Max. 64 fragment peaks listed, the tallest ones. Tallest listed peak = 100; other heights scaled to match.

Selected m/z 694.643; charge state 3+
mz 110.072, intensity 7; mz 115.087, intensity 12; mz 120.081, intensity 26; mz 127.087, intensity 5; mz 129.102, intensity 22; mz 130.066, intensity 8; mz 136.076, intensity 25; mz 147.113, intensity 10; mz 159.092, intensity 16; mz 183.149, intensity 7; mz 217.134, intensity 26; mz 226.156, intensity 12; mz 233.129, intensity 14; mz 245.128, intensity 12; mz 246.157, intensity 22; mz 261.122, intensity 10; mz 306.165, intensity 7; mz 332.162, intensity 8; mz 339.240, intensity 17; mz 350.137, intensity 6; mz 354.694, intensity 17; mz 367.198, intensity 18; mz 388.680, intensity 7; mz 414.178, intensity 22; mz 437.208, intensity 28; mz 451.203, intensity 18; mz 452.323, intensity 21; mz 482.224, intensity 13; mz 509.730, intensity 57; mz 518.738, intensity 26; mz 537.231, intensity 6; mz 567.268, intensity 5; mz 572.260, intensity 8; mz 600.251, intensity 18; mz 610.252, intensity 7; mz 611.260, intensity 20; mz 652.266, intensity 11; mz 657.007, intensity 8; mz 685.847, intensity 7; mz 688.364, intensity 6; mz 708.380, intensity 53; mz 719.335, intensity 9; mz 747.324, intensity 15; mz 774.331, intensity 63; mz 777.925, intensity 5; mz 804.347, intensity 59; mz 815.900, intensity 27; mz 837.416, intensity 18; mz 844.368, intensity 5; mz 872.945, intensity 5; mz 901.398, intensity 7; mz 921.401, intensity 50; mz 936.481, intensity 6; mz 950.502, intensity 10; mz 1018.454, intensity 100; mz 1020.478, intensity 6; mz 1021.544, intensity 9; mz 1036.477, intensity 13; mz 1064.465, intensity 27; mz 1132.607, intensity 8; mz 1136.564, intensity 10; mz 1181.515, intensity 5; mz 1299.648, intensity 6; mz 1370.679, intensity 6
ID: FEHWFGPYPFYEDGYK
Estimated probability: 99%
Bonds covered: 11 of 15
Protein: Peptidase M1 membrane alanine aminopeptidase (Celly_2536, F0RIK9)
Residues: 270-285
Measured neutral mass: 2080.907 Da
Marked peaks: {"1018.454": "y8", "774.331": "y6", "804.347": "b6", "509.730": "y8 2+", "921.401": "y7", "1064.465": "b8", "120.081": "F immonium", "217.134": "PF-CO internal", "136.076": "Y immonium", "129.102": "y1-H2O", "414.178": "b3", "600.251": "b4", "367.198": "y3", "451.203": "b7 2+", "159.092": "W immonium", "747.324": "b5", "233.129": "PY-CO internal", "482.224": "y4", "245.128": "PF internal", "652.266": "PFYED internal", "147.113": "y1", "261.122": "PY internal", "719.335": "a5", "572.260": "b9-H2O 2+", "110.072": "H immonium", "901.398": "b7", "537.231": "PFYE internal", "1181.515": "y9"}

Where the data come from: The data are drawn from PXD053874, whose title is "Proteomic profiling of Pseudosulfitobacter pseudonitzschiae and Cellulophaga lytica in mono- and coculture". Species in the dataset: Cellulophaga lytica and Pseudosulfitobacter pseudonitzschiae. Conditions of this sample: material: cells from agar colonies; medium: RMAR agar (1.2% agar). Proteins were cut into peptides with trypsin. Data were collected with HCD fragmentation on Orbitrap Exploris 480.